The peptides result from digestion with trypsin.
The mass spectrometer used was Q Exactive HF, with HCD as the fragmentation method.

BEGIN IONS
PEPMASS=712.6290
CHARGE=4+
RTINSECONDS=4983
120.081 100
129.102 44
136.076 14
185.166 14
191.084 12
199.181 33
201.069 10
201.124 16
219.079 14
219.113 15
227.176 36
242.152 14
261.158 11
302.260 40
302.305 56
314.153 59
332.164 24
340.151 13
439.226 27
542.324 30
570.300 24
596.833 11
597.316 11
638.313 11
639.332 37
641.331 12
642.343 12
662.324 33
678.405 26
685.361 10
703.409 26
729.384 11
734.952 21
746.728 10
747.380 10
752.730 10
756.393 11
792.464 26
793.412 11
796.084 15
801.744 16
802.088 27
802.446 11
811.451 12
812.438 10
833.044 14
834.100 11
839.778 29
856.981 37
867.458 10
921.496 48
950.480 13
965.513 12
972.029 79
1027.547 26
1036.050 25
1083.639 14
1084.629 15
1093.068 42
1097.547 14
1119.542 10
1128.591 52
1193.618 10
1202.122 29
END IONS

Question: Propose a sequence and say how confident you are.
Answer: MSLIFANQTEEDILVRKELEEIAR
P(correct): 0.99
Next best: none found

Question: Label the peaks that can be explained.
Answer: 120.081 is immonium F, 191.084 is a2, 199.181 is int LI-CO, 201.069 is b2-H2O, 201.124 is int SL, 219.079 is b2, 219.113 is int FA, 227.176 is int LI, 261.158 is int IF, 314.153 is b3-H2O, 332.164 is b3, 678.405 is y11 2+, 734.952 is y12 2+, 752.730 is y19 3+, 792.464 is y13 2+, 801.744 is y20 3+, 856.981 is y14 2+, 921.496 is y15 2+, 972.029 is y16 2+, 1027.547 is y17-NH3 2+, 1036.050 is y17 2+, 1093.068 is y18 2+, 1128.591 is y19 2+, 1193.618 is y20-NH3 2+, 1202.122 is y20 2+

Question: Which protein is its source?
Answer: NADH-cytochrome b5 reductase 2 (CYB5R2, Q6BCY4), residues 179 to 202.

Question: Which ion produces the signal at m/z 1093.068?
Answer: m/z 1093.068 is y18 2+: the last 18 residues (NQTEEDILVRKELEEIAR), charge 2+.

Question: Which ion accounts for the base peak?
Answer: m/z 120.081 represents immonium F, namely the immonium ion of phenylalanine.